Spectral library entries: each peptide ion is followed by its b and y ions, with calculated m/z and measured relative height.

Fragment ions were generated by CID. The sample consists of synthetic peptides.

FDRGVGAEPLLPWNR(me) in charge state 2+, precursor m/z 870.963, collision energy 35
#1 mass=419.20, height=40 b3
#2 mass=489.26, height=10 y3
#3 mass=555.31, height=30 y9++
#4 mass=575.29, height=20 b5
#5 mass=583.82, height=10 y10++
#6 mass=586.31, height=190 y4
#7 mass=632.32, height=20 b6
#8 mass=633.35, height=30 y11++
#9 mass=699.39, height=40 y5
#10 mass=703.35, height=50 b7
#11 mass=719.88, height=10 b13++
#12 mass=739.91, height=1000 y13++
#13 mass=776.90, height=20 b14++
#14 mass=797.43, height=40 y14++
#15 mass=812.48, height=20 y6
#16 mass=832.39, height=360 b8
#17 mass=909.53, height=470 y7
#18 mass=1038.57, height=60 y8
#19 mass=1042.53, height=60 b10
#20 mass=1109.61, height=50 y9
#21 mass=1155.62, height=350 b11
#22 mass=1166.63, height=110 y10
#23 mass=1265.70, height=20 y11
#24 mass=1322.72, height=130 y12
#25 mass=1438.75, height=30 b13
#26 mass=1552.79, height=80 b14

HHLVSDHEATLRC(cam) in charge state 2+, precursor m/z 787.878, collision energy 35
#1 mass=275.13, height=260 b2
#2 mass=335.15, height=30 y2
#3 mass=388.21, height=60 b3
#4 mass=413.70, height=20 b7++
#5 mass=443.71, height=10 y7++
#6 mass=448.23, height=50 y3
#7 mass=478.22, height=20 b8++
#8 mass=487.28, height=150 b4
#9 mass=513.74, height=110 b9++
#10 mass=544.74, height=10 y9++
#11 mass=549.28, height=60 y4
#12 mass=574.31, height=30 b5
#13 mass=594.28, height=10 y10++
#14 mass=620.32, height=190 y5
#15 mass=620.81, height=60 b11++
#16 mass=650.82, height=80 y11++
#17 mass=689.34, height=460 b6
#18 mass=698.86, height=310 b12++
#19 mass=719.35, height=1000 y12++
#20 mass=749.36, height=200 y6
#21 mass=826.40, height=20 b7
#22 mass=886.42, height=770 y7
#23 mass=955.44, height=90 b8
#24 mass=1001.45, height=110 y8
#25 mass=1026.48, height=40 b9
#26 mass=1088.48, height=410 y9
#27 mass=1127.52, height=20 b10
#28 mass=1187.55, height=410 y10
#29 mass=1240.61, height=30 b11
#30 mass=1300.63, height=750 y11
#31 mass=1396.71, height=10 b12
#32 mass=1437.69, height=20 y12

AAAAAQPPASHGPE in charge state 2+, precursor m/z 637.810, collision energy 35
#1 mass=214.12, height=30 b3
#2 mass=285.16, height=70 b4
#3 mass=356.19, height=170 b5
#4 mass=396.19, height=80 y8++
#5 mass=439.19, height=30 y4
#6 mass=484.25, height=420 b6
#7 mass=515.76, height=10 b12++
#8 mass=526.23, height=30 y5
#9 mass=531.25, height=60 y11++
#10 mass=564.28, height=100 b13++
#11 mass=566.77, height=50 y12++
#12 mass=581.30, height=30 b7
#13 mass=597.26, height=20 y6
#14 mass=602.29, height=10 y13++
#15 mass=694.32, height=40 y7
#16 mass=749.39, height=20 b9
#17 mass=791.37, height=1000 y8
#18 mass=919.43, height=110 y9
#19 mass=973.48, height=10 b11
#20 mass=990.46, height=70 y10

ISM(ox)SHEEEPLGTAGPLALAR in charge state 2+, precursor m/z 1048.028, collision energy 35
#1 mass=359.24, height=30 y3
#2 mass=430.28, height=30 y4
#3 mass=572.25, height=40 b5
#4 mass=613.77, height=10 b11++
#5 mass=640.41, height=70 y6
#6 mass=697.44, height=210 y7
#7 mass=699.81, height=20 b13++
#8 mass=701.29, height=110 b6
#9 mass=768.47, height=140 y8
#10 mass=830.33, height=210 b7
#11 mass=868.91, height=20 b17++
#12 mass=869.52, height=90 y9
#13 mass=874.45, height=60 y17++
#14 mass=925.45, height=20 b18++
#15 mass=926.54, height=230 y10
#16 mass=947.97, height=60 y18++
#17 mass=959.38, height=520 b8
#18 mass=960.97, height=50 b19++
#19 mass=991.49, height=70 y19++
#20 mass=1039.63, height=290 y11
#21 mass=1136.68, height=1000 y12
#22 mass=1169.51, height=110 b10
#23 mass=1226.54, height=40 b11
#24 mass=1265.72, height=250 y13
#25 mass=1327.58, height=40 b12
#26 mass=1394.76, height=210 y14
#27 mass=1398.62, height=70 b13
#28 mass=1455.64, height=30 b14
#29 mass=1523.81, height=150 y15
#30 mass=1660.87, height=10 y16
#31 mass=1665.78, height=20 b16
#32 mass=1736.82, height=30 b17
#33 mass=1747.90, height=10 y17
#34 mass=1849.90, height=20 b18
#35 mass=1920.94, height=30 b19

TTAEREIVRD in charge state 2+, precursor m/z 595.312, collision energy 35
#1 mass=203.10, height=30 b2
#2 mass=274.14, height=30 b3
#3 mass=290.15, height=60 y2
#4 mass=389.21, height=70 y3
#5 mass=394.22, height=600 y6++
#6 mass=401.21, height=10 b7++
#7 mass=403.18, height=30 b4
#8 mass=450.74, height=30 b8++
#9 mass=458.75, height=30 y7++
#10 mass=494.26, height=90 y8++
#11 mass=502.30, height=240 y4
#12 mass=528.79, height=1000 b9++
#13 mass=544.79, height=90 y9++
#14 mass=559.28, height=90 b5
#15 mass=631.34, height=190 y5
#16 mass=688.33, height=190 b6
#17 mass=787.44, height=10 y6
#18 mass=801.41, height=220 b7
#19 mass=900.48, height=340 b8

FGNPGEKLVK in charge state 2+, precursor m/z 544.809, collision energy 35
#1 mass=205.10, height=100 b2
#2 mass=319.14, height=190 b3
#3 mass=337.22, height=20 y6++
#4 mass=385.74, height=180 y7++
#5 mass=416.19, height=30 b4
#6 mass=442.76, height=380 y8++
#7 mass=471.27, height=160 y9++
#8 mass=471.76, height=60 b9++
#9 mass=473.21, height=20 b5
#10 mass=487.36, height=140 y4
#11 mass=602.26, height=30 b6
#12 mass=616.40, height=40 y5
#13 mass=673.42, height=110 y6
#14 mass=770.48, height=1000 y7
#15 mass=884.52, height=60 y8
#16 mass=941.54, height=60 y9
#17 mass=942.50, height=60 b9

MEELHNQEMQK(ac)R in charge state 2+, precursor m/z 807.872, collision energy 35
#1 mass=261.09, height=60 b2
#2 mass=345.22, height=90 y2
#3 mass=390.13, height=160 b3
#4 mass=473.28, height=160 y3
#5 mass=503.22, height=50 b4
#6 mass=556.77, height=520 y8++
#7 mass=604.32, height=330 y4
#8 mass=613.31, height=250 y9++
#9 mass=635.76, height=20 b10++
#10 mass=640.28, height=310 b5
#11 mass=677.83, height=370 y10++
#12 mass=733.37, height=330 y5
#13 mass=742.35, height=80 y11++
#14 mass=754.32, height=190 b6
#15 mass=861.42, height=310 y6
#16 mass=882.38, height=130 b7
#17 mass=975.47, height=1000 y7
#18 mass=1011.42, height=170 b8
#19 mass=1112.53, height=480 y8
#20 mass=1142.46, height=100 b9
#21 mass=1225.61, height=60 y9
#22 mass=1270.52, height=80 b10
#23 mass=1354.65, height=20 y10
#24 mass=1440.62, height=90 b11

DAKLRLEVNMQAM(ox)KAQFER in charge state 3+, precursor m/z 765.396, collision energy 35
#1 mass=451.23, height=100 y3
#2 mass=498.75, height=100 y8++
#3 mass=520.30, height=100 b9++
#4 mass=579.29, height=300 y4
#5 mass=585.82, height=200 b10++
#6 mass=628.30, height=100 y10++
#7 mass=649.85, height=100 b11++
#8 mass=650.33, height=1000 y5
#9 mass=685.37, height=400 b12++
#10 mass=734.86, height=200 y12++
#11 mass=778.42, height=400 y6
#12 mass=822.93, height=100 b14++
#13 mass=826.48, height=300 b7
#14 mass=858.45, height=200 b15++
#15 mass=922.48, height=100 b16++
#16 mass=925.46, height=500 y7
#17 mass=933.97, height=200 y15++
#18 mass=996.49, height=400 y8
#19 mass=1039.59, height=200 b9
#20 mass=1060.54, height=400 b18++
#21 mass=1124.55, height=100 y9
#22 mass=1170.63, height=200 b10
#23 mass=1298.69, height=200 b11

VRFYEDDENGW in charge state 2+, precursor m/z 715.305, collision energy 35
#1 mass=205.10, height=64 y1
#2 mass=256.18, height=85 b2
#3 mass=262.12, height=128 y2
#4 mass=376.16, height=64 y3
#5 mass=403.25, height=64 b3
#6 mass=405.69, height=21 b6++
#7 mass=505.20, height=64 y4
#8 mass=527.73, height=43 b8++
#9 mass=566.31, height=255 b4
#10 mass=584.75, height=1000 b9++
#11 mass=613.26, height=553 b10++
#12 mass=620.23, height=64 y5
#13 mass=665.77, height=106 y10++
#14 mass=695.35, height=340 b5
#15 mass=735.26, height=85 y6
#16 mass=810.38, height=149 b6
#17 mass=864.30, height=128 y7
#18 mass=925.41, height=128 b7
#19 mass=1027.36, height=64 y8
#20 mass=1054.45, height=298 b8
#21 mass=1168.49, height=319 b9
#22 mass=1174.43, height=106 y9
#23 mass=1225.51, height=575 b10

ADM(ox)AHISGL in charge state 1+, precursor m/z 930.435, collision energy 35
#1 mass=405.14, height=30 b4
#2 mass=526.30, height=120 y5
#3 mass=542.20, height=360 b5
#4 mass=597.34, height=40 y6
#5 mass=655.29, height=1000 b6
#6 mass=742.32, height=390 b7
#7 mass=744.37, height=170 y7
#8 mass=799.34, height=150 b8

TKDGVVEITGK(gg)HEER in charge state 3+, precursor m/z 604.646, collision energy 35
#1 mass=201.60, height=20 b4++
#2 mass=217.11, height=10 y3++
#3 mass=230.15, height=80 b2
#4 mass=251.14, height=30 b5++
#5 mass=285.64, height=20 y4++
#6 mass=300.67, height=10 b6++
#7 mass=304.16, height=100 y2
#8 mass=345.18, height=70 b3
#9 mass=365.19, height=120 b7++
#10 mass=402.20, height=30 b4
#11 mass=406.70, height=20 y5++
#12 mass=433.20, height=50 y3
#13 mass=435.21, height=40 y6++
#14 mass=472.26, height=60 b9++
#15 mass=485.74, height=110 y7++
#16 mass=501.27, height=90 b5
#17 mass=542.28, height=170 y8++
#18 mass=570.26, height=180 y4
#19 mass=656.34, height=280 y10++
#20 mass=690.37, height=50 b12++
#21 mass=705.87, height=60 y11++
#22 mass=729.38, height=80 b7
#23 mass=734.38, height=440 y12++
#24 mass=754.89, height=80 b13++
#25 mass=791.89, height=1000 y13++
#26 mass=812.40, height=40 y5
#27 mass=819.41, height=120 b14++
#28 mass=842.46, height=60 b8
#29 mass=855.94, height=20 y14++
#30 mass=869.42, height=80 y6
#31 mass=943.51, height=20 b9
#32 mass=970.47, height=80 y7
#33 mass=1083.55, height=50 y8
#34 mass=1212.60, height=20 y9

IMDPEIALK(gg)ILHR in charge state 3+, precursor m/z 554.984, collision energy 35
#1 mass=213.13, height=10 y3++
#2 mass=245.13, height=60 b2
#3 mass=312.18, height=20 y2
#4 mass=360.16, height=60 b3
#5 mass=425.26, height=10 y3
#6 mass=447.29, height=10 y6++
#7 mass=482.81, height=30 y7++
#8 mass=538.35, height=50 y4
#9 mass=539.35, height=40 y8++
#10 mass=603.87, height=20 y9++
#11 mass=652.40, height=260 y10++
#12 mass=676.39, height=10 b11++
#13 mass=709.91, height=1000 y11++
#14 mass=744.92, height=10 b12++
#15 mass=775.43, height=220 y12++
#16 mass=780.48, height=20 y5
#17 mass=883.46, height=20 b8

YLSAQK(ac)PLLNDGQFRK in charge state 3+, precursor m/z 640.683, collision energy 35
#1 mass=277.15, height=130 b2
#2 mass=318.18, height=50 y5++
#3 mass=364.19, height=20 b3
#4 mass=432.72, height=10 y7++
#5 mass=563.28, height=10 b5
#6 mass=594.33, height=100 y10++
#7 mass=635.36, height=10 y5
#8 mass=679.38, height=80 y11++
#9 mass=733.39, height=20 b6
#10 mass=735.88, height=50 b13++
#11 mass=743.41, height=200 y12++
#12 mass=778.93, height=220 y13++
#13 mass=822.45, height=1000 y14++
#14 mass=878.99, height=70 y15++